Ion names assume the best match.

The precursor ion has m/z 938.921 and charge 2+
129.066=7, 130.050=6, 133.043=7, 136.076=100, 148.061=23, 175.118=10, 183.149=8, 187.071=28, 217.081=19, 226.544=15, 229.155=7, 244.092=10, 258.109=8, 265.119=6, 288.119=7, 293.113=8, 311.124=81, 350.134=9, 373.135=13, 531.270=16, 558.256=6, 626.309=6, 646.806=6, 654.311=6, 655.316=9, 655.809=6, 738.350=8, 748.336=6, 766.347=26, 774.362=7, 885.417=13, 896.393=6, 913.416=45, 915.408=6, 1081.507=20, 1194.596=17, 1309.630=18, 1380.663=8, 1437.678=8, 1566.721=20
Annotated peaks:
* 148.061 = y1 +E
* 311.124 = y2 +Y
* 738.350 = y14++
* 217.081 = b2 +TD
* 288.119 = b3 +A
* 558.256 = b6 +NGV
* 766.347 = b8 +AH
* 913.416 = b9 +F
* 1081.507 = b11 +PA
* 1194.596 = b12 +I
* 1309.630 = b13 +D
* 655.316 = b13++
* 1380.663 = b14 +A
* 1437.678 = b15 +G
* 1566.721 = b16 +E
* 130.050 = y1-H2O
* 293.113 = y2-H2O
* 748.336 = b8-H2O
* 896.393 = b9-NH3
* 646.806 = b13-NH3++
* 885.417 = a9
* 129.066 = int AG
* 187.071 = int DA
* 244.092 = int DAG
* 258.109 = int AGE
* 350.134 = int GEY
* 373.135 = int DAGE
* 136.076 = immonium Y
Top hit: TDANGVAHFPAIDAGEYE - 0.99
PTMs: none | Molecular formula: C82H117N21O30 | Backbone bonds with an ion: 13 of 17 | Protein: Peptidase S8 (CBS1_04240, A0ABX5QRB4) | Species: Fervidobacterium changbaicum | Specificity: one end was not made by the enzyme | Residues whose order the peaks leave open: T1-D2, G5-V6, A7-H8, P10-A11

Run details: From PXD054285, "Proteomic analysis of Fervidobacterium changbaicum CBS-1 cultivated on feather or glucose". Sampled organism(s): Fervidobacterium changbaicum. Experimental condition: strain: CBS-1; genome: CP026721. Proteolysis: trypsin. Instrument for these spectra: Orbitrap Exploris 480.